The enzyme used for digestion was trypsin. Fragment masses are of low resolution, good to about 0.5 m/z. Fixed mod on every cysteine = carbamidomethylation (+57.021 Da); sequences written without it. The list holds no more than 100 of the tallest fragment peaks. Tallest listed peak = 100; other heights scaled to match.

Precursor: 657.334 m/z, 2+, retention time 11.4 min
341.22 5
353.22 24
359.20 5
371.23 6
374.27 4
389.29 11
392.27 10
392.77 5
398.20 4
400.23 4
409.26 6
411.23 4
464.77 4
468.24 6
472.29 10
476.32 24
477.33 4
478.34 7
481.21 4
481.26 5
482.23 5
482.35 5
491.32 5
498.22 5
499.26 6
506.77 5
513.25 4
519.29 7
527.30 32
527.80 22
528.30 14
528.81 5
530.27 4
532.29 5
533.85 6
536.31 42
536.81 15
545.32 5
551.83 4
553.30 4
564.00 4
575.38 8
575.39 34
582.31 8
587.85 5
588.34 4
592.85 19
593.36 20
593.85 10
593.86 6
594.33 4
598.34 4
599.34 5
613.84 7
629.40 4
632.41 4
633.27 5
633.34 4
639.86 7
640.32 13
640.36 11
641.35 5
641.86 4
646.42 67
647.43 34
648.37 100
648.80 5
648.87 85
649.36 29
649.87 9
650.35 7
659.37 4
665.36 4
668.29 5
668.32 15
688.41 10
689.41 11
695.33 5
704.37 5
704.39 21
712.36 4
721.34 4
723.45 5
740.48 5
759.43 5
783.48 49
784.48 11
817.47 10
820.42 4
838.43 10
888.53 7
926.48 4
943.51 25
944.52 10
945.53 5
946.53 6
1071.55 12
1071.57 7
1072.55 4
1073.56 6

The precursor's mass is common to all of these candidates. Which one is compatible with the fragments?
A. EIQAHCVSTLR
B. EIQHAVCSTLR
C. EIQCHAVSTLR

Answer: C (EIQCHAVSTLR).

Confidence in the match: very high
Fragment matches:
  353.22 b3-H2O
  389.29 y3
  392.27 y7(2+)
  472.29 y8(2+)
  476.32 y4
  477.33 y4 M+1
  513.25 b4-H2O
  527.30 y9-H2O(2+)
  536.31 y9(2+)
  575.39 y5
  592.85 y10(2+)
  629.40 y6-NH3
  640.32 a5
  646.42 y6
  647.43 y6 M+1
  648.37 prec-H2O(2+)
  668.32 b5
  721.34 b6-H2O
  783.48 y7
  784.48 y7 M+1
  820.42 b7-H2O
  838.43 b7
  926.48 y8-NH3
  943.51 y8
  944.52 y8 M+1
  1071.55 y9